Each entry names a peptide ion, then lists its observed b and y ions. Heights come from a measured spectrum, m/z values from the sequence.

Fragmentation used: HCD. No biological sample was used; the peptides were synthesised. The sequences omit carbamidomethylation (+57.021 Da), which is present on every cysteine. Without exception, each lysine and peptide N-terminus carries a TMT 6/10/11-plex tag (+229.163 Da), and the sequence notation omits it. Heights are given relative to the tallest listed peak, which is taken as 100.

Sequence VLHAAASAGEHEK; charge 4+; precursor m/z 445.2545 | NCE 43
290.194 54 "b3^2"
321.692 22 "y3^2"
325.713 25 "b4^2"
329.239 68 "b1"
361.232 17 "b5^2"
376.276 35 "y1"
396.750 6 "b6^2"
414.724 5 "y5^2"
440.266 2 "b7^2"
442.323 100 "b2"
450.243 3 "y6^2"
493.759 3 "y7^2"
505.318 41 "y2"
529.277 2 "y8^2"
579.382 9 "b3"
642.377 10 "y3"
650.419 2 "b4"
721.456 1 "b5"
828.441 4 "y5"

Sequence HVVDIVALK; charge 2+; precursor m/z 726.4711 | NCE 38
340.700 2 "b4^2"
367.229 100 "b1"
376.276 59 "y1"
397.242 2 "b5^2"
466.298 61 "b2"
489.360 35 "y2"
560.397 52 "y3"
565.366 23 "b3"
659.465 31 "y4"
680.393 74 "b4"
772.549 29 "y5"
793.477 27 "b5"
887.576 21 "y6"
892.545 21 "b6"
963.582 17 "b7"
986.645 29 "y7"
1076.667 6 "b8"
1085.713 19 "y8"

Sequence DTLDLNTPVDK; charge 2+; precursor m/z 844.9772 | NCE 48
345.197 66 "b1"
376.276 60 "y1"
446.245 36 "b2"
491.303 14 "y2"
559.329 15 "b3"
590.371 3 "y3"
674.356 100 "b4"
687.424 16 "y4"
787.440 11 "b5"
788.472 4 "y5"
901.483 11 "b6"
902.514 3 "y6"

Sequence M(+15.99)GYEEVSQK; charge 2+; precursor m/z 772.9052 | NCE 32
376.276 72 "y1"
377.206 40 "b1"
434.227 8 "b2"
504.334 38 "y2"
591.366 100 "y3"
597.290 13 "b3"
690.435 61 "y4"
726.333 18 "b4"
819.477 52 "y5"
855.376 27 "b5"
948.520 35 "y6"
954.444 22 "b6"
1041.476 7 "b7"
1111.583 18 "y7"
1168.605 74 "y8"

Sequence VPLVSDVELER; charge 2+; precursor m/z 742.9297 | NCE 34
175.119 14 "y1"
304.162 1 "y2"
329.239 100 "b1"
417.246 9 "y3"
426.291 1 "b2"
539.375 5 "b3"
546.288 1 "y4"
578.814 4 "y10^2"
638.444 5 "b4"
645.357 26 "y5"
725.476 1 "b5"
760.384 2 "y6"
840.503 14 "b6"
847.416 7 "y7"
939.571 2 "b7"
946.484 5 "y8"
1059.568 3 "y9"
1068.614 7 "b8"
1156.621 91 "y10"
1181.698 2 "b9"
1310.740 3 "b10"

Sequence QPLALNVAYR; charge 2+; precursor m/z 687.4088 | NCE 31
175.119 13 "y1"
338.182 1 "y2"
358.229 68 "b1"
508.798 1 "y9^2"
568.366 3 "b3"
639.403 6 "b4"
735.415 2 "y6"
752.487 4 "b5"
806.452 4 "y7"
866.530 7 "b6"
919.536 3 "y8"
965.598 5 "b7"
1016.589 100 "y9"
1036.635 8 "b8"
1199.699 5 "b9"